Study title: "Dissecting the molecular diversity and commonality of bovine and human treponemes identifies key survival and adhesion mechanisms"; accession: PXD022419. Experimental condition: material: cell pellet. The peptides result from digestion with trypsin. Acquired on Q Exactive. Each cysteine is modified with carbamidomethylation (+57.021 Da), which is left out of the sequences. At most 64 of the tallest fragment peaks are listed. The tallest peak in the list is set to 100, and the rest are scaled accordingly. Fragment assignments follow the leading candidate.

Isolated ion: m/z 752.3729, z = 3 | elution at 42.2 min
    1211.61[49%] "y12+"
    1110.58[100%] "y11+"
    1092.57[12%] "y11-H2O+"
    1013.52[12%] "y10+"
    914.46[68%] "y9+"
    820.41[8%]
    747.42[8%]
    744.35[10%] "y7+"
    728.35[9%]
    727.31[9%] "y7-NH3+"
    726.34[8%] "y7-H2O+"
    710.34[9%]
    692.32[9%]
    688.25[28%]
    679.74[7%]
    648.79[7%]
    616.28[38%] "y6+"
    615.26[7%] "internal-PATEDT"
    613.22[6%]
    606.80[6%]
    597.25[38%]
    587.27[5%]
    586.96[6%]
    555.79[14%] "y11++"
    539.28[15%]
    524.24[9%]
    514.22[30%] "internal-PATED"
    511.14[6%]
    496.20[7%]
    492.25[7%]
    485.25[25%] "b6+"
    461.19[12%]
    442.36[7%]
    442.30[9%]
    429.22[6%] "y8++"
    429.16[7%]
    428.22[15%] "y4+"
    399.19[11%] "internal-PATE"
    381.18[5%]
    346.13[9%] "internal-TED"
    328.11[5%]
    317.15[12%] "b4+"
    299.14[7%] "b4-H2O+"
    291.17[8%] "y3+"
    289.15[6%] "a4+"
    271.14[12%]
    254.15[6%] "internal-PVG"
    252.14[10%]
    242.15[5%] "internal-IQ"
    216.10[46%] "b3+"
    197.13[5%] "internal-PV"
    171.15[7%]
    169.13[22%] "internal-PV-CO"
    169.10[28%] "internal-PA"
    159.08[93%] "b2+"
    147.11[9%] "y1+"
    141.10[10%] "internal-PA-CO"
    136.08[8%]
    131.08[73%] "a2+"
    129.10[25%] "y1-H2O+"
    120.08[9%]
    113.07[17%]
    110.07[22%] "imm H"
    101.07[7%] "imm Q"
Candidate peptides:
#1 SAGTPATEDTITPVGIQMGHGSK	high
Molecular formula: C94H155N27O35S | Monoisotopic mass: 2254.0900 Da | Matched intensity: 73% | Backbone bonds with an ion: 14 of 22 | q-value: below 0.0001 | Protein match: Flagellar basal-body rod protein FlgG (flgG, A0A0B7GX41) | Observed mass: 2254.097 Da